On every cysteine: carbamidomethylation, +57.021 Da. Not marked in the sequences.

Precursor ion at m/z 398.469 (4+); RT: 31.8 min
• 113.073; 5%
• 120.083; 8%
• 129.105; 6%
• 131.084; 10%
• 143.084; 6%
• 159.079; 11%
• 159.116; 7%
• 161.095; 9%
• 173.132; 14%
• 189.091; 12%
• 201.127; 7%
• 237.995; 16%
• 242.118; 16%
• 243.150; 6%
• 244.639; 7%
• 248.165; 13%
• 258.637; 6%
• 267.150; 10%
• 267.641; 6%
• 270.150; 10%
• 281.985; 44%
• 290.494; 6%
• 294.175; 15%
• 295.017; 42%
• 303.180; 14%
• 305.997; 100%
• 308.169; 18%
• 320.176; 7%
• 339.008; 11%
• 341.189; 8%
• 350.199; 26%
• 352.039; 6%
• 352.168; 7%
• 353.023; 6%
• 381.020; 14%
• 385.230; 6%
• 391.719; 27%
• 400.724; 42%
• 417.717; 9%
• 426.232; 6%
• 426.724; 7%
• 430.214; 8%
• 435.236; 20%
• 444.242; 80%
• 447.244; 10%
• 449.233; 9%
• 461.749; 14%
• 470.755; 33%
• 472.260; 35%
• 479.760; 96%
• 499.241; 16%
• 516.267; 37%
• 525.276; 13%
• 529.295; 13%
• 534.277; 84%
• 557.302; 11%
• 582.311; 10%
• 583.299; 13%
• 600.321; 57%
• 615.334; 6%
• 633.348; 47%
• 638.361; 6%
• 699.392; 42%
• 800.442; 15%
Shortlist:
* NKGFSLGSTVKSHTK (60%)
* KNGFSLGSTVKSHTK (25%)
* none of these (15%)
Neutral mass: 1589.847 Da
Identified fragments (top candidate):
  248.165 y2+
  385.230 y3+
  472.260 y4+
  243.150 b2+
  447.244 b4+
  534.277 b5+
  267.641 b5++
  129.105 y1-H2O+
  113.073 b2-H2O++
  430.214 b4-NH3+
  516.267 b5-H2O+
  258.637 b5-H2O++
  120.083 imm F

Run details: This one is from Homo sapiens. Enzymatic digestion was performed using trypsin. These are HCD spectra.